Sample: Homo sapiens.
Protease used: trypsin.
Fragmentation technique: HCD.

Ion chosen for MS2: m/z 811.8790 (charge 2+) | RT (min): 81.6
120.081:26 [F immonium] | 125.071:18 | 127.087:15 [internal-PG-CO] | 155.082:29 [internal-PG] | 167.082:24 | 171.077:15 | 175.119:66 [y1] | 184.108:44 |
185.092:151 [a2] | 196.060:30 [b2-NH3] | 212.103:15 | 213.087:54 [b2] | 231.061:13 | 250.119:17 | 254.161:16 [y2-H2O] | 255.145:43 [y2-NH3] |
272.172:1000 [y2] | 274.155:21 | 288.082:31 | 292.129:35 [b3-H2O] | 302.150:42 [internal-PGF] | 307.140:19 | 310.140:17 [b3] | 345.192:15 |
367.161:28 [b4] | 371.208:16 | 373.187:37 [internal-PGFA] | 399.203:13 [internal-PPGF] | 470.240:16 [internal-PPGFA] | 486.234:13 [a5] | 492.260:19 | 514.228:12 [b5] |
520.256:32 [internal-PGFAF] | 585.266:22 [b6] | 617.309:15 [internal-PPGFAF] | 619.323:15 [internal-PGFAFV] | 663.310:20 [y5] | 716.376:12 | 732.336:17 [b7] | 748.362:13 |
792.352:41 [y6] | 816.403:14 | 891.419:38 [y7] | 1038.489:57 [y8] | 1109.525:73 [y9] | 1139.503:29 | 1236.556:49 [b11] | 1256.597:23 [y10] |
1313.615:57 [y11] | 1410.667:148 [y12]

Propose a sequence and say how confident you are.
N(+0.98)PPGFAFVEFEDPR
Reliability: 99%

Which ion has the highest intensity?
Peak at m/z 272.172, assigned y2: the last 2 residues (PR), charge 1+.

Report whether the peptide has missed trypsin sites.
Zero missed sites.

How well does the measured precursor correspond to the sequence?
Theory gives m/z 811.8779; the error is then +1.3 ppm.